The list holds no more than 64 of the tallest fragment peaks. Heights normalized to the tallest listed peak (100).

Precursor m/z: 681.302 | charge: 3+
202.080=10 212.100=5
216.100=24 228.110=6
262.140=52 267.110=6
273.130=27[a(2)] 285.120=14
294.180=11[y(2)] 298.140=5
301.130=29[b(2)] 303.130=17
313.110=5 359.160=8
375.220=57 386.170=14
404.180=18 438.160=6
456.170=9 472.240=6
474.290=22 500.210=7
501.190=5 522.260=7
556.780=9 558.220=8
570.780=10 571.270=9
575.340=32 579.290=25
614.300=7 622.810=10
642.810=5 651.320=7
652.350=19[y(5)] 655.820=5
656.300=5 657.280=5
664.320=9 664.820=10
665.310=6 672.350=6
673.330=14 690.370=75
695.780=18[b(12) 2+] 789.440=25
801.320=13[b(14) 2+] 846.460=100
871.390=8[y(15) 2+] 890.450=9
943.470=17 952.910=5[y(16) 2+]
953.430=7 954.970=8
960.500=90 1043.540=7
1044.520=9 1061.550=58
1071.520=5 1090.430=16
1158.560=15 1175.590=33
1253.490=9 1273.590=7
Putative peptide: HYSEAATDREDDPNFFK, highly likely
Calculated monoisotopic mass: 2040.8813 Da
Bonds covered: 5 of 16
From protein: Glutamate dehydrogenase 1, mitochondrial (Glud1, P10860)
Protein's organism: Rattus norvegicus
Measured neutral mass: 2040.884 Da

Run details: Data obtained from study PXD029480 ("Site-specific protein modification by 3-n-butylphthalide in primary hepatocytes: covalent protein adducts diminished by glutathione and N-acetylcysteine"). Source organism: Rattus norvegicus. Cleaved with trypsin. Mass spectrometer: Q Exactive HF-X.